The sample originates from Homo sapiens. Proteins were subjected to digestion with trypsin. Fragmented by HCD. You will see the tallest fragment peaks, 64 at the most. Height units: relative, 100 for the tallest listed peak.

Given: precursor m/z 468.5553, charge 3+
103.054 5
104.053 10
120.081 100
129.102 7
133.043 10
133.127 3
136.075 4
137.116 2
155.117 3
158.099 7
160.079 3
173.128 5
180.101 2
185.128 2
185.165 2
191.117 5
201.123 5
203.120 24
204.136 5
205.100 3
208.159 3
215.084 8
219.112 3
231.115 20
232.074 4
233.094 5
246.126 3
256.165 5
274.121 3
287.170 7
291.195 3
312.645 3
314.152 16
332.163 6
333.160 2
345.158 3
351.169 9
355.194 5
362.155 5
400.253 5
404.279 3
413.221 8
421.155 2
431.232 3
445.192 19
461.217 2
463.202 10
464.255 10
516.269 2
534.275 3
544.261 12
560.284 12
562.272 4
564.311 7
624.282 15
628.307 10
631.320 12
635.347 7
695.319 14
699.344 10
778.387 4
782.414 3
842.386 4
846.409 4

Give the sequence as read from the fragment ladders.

From precursor m/z 468.5553 and charge 3+, the neutral mass comes to 1402.644 Da.

y series, read from the C-terminus, starting from water plus a proton (19.018):
y2 204.136: +185.118 = a gap consistent with G + K
y3 351.169: +147.033 = M(+15.99)
y4 464.255: +113.086 = L/I
y5 624.282: +160.027 = C(+57.02)
y6 695.319: +71.037 = A
y7 842.386: +147.067 = F
Whole peptide (MH+) minus the last y ion: 561.27 = residues not identified by this step

The b-ion series, read from the N-terminus, with a start of 1.007 (one proton):
b2 231.115: +230.108 = a gap consistent with E + T, or M + V
b3 362.155: +131.040 = M
b4 463.202: +101.047 = T
b5 562.272: +99.070 = V

From these steps alone: (230.108 Da)MTVFAC(cam)LM(ox)(185.118 Da). Mass does not tell L from I, so L stands for either.

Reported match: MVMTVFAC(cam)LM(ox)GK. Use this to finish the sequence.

Gap 230.108 -> MV (230.109)
Gap 185.118 -> GK (185.116)
Calculated mass 1402.648 Da; observed 1402.644 Da.

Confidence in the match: high
Peak annotations: imm. M = 104.053, imm. F = 120.081, y1-H2O = 129.102, imm. C(cam) = 133.043, internal-TV-CO = 173.128, internal-FA-CO = 191.117, internal-TV = 201.123, a2 = 203.120, y2 = 204.136, internal-MT-CO = 205.100, internal-MT-H2O = 215.084, internal-FA = 219.112, b2 = 231.115, internal-AC(cam) = 232.074, internal-MT = 233.094, internal-C(cam)L-CO = 246.126, internal-C(cam)L = 274.121, y3-CH4SO = 287.170, y5++ = 312.645, internal-VMT-H2O = 314.152, internal-VMT = 332.163, y3-H2O = 333.160, internal-AC(cam)L = 345.158, y3 = 351.169, b3 = 362.155, y4-CH4SO = 400.253, internal-C(cam)LM(ox) = 421.155, internal-VMTV = 431.232, b4-H2O = 445.192, b4 = 463.202, y4 = 464.255, a5 = 534.275, b5-H2O = 544.261, y5-CH4SO = 560.284, b5 = 562.272, y5 = 624.282, y6-CH4SO = 631.320, y6 = 695.319, y7-CH4SO = 778.387, y7 = 842.386